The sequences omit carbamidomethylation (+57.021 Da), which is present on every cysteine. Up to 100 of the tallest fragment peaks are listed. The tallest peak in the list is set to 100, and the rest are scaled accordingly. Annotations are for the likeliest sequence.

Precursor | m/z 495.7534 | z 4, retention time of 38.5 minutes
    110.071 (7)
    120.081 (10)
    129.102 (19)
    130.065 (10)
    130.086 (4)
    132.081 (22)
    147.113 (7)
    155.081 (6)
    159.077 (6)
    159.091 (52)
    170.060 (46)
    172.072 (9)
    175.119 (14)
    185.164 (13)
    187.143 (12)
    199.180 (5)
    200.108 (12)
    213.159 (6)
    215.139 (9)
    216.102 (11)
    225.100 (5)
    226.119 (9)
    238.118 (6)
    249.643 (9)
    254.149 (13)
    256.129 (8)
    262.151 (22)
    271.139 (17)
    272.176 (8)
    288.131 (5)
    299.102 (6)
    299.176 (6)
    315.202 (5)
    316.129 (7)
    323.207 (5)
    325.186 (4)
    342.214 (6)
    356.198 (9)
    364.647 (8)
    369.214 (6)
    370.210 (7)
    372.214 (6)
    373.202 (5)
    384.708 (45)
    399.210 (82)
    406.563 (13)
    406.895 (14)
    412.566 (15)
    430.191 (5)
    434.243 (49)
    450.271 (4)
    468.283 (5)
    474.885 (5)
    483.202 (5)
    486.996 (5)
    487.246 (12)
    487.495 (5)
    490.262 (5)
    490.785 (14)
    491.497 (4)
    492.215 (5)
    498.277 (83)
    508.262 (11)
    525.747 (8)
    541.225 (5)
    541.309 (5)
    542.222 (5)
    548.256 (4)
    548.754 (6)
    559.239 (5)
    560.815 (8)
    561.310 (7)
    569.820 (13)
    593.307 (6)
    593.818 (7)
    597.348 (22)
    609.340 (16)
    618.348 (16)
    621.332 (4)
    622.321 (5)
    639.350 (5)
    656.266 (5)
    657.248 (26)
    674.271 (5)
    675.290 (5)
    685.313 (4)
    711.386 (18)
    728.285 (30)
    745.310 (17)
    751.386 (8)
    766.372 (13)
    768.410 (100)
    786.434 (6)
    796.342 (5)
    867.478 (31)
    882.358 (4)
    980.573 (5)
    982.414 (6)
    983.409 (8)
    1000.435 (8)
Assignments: 110.07 H immonium; 155.08 int PG; 159.08 int GT; 159.09 W immonium; 172.07 int GN; 175.12 y1; 185.16 int LV-CO; 187.14 int TL-CO; 200.11 y3²⁺; 213.16 int LV; 215.14 int TL; 226.12 int APG; 238.12 int PGT-H2O; 249.64 y4²⁺; 256.13 int PGT; 262.15 y2; 271.14 int VGN; 288.13 a2; 299.18 y5²⁺; 316.13 b2; 356.20 y6²⁺; 364.65 b6-NH3²⁺; 369.21 int PGTL; 370.21 int VGNV; 384.71 y7²⁺; 399.21 y3; 412.57 y12³⁺; 430.19 int DKDA; 434.24 y8²⁺; 468.28 int PGTLV; 490.79 y9²⁺; 491.50 parent-NH3⁴⁺; 498.28 y4; 541.31 y10²⁺; 542.22 b4-NH3; 548.26 b10-H2O²⁺; 548.75 b10-NH3²⁺; 560.82 y11-H2O²⁺; 561.31 y11-NH3²⁺; 569.82 y11²⁺; 597.35 y5; 609.34 y12-H2O²⁺; 618.35 y12²⁺; 656.27 b5-H2O; 657.25 b5-NH3; 674.27 b5; 711.39 y6; 728.29 b6-NH3; 745.31 b6; 751.39 y7-NH3; 768.41 y7; 867.48 y8; 882.36 b8-NH3; 983.41 b9-NH3; 1000.44 b9
Likeliest peptide: WEDKDAPGTLVGNVVHSR
How sure: very high, 99%
Formula: C86H134N26O28
Monoisotopic mass: 1978.9861 Da
Intensity explained: 71%
Bond coverage: 14 of 17
Measured neutral mass: 1978.984 Da
Residues the ladder does not order: W1-E2, D3-D5

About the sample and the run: Organism of origin: Homo sapiens. Fragmentation mode: HCD.